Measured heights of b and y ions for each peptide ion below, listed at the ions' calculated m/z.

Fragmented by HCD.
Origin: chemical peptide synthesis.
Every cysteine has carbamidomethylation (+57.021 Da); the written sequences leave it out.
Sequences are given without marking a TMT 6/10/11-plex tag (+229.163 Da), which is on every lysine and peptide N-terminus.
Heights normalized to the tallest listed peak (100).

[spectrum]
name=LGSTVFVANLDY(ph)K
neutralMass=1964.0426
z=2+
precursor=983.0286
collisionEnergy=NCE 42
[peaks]
• m/z 343.254 intensiteit 64.0 b1
• m/z 376.276 intensiteit 59.0 y1
• m/z 400.276 intensiteit 40.0 b2
• m/z 487.308 intensiteit 54.0 b3
• m/z 588.355 intensiteit 99.0 b4
• m/z 619.305 intensiteit 80.0 y2
• m/z 687.424 intensiteit 100.0 b5
• m/z 734.332 intensiteit 24.0 y3
• m/z 834.492 intensiteit 88.0 b6
• m/z 847.416 intensiteit 13.0 y4
• m/z 933.561 intensiteit 44.0 b7
• m/z 961.459 intensiteit 11.0 y5
• m/z 1004.598 intensiteit 22.0 b8
• m/z 1032.496 intensiteit 23.0 y6
• m/z 1118.641 intensiteit 16.0 b9
• m/z 1131.565 intensiteit 8.0 y7
• m/z 1278.633 intensiteit 8.0 y8
• m/z 1346.752 intensiteit 7.0 b11

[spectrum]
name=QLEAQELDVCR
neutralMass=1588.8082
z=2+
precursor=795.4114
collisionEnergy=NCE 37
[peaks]
• m/z 175.119 intensiteit 45.0 y1
• m/z 335.150 intensiteit 10.0 y2
• m/z 358.229 intensiteit 68.0 b1
• m/z 434.218 intensiteit 100.0 y3
• m/z 471.313 intensiteit 27.0 b2
• m/z 549.245 intensiteit 10.0 y4
• m/z 600.355 intensiteit 50.0 b3
• m/z 662.329 intensiteit 18.0 y5
• m/z 671.393 intensiteit 30.0 b4
• m/z 791.372 intensiteit 6.0 y6
• m/z 799.451 intensiteit 24.0 b5
• m/z 919.430 intensiteit 4.0 y7
• m/z 928.494 intensiteit 31.0 b6
• m/z 990.467 intensiteit 27.0 y8
• m/z 1119.510 intensiteit 16.0 y9
• m/z 1156.605 intensiteit 39.0 b8
• m/z 1232.594 intensiteit 25.0 y10
• m/z 1255.673 intensiteit 3.0 b9

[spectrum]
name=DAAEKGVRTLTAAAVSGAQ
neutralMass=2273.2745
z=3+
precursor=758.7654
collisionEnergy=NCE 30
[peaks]
• m/z 147.076 intensiteit 87.9 y1
• m/z 218.114 intensiteit 31.8 y2
• m/z 275.135 intensiteit 15.1 y3
• m/z 345.197 intensiteit 6.1 b1
• m/z 362.167 intensiteit 27.3 y4
• m/z 461.235 intensiteit 6.1 y5
• m/z 487.290 intensiteit 1.5 b5^2+
• m/z 532.273 intensiteit 1.5 y6
• m/z 643.385 intensiteit 3.0 b8^2+
• m/z 750.451 intensiteit 3.0 b10^2+
• m/z 800.975 intensiteit 3.0 b11^2+
• m/z 836.493 intensiteit 10.6 b12^2+
• m/z 872.012 intensiteit 33.3 b13^2+
• m/z 907.530 intensiteit 100.0 b14^2+
• m/z 957.065 intensiteit 81.8 b15^2+
• m/z 965.550 intensiteit 4.5 y18^2+
• m/z 1000.581 intensiteit 39.4 b16^2+
• m/z 1029.091 intensiteit 42.4 b17^2+
• m/z 1064.610 intensiteit 63.6 b18^2+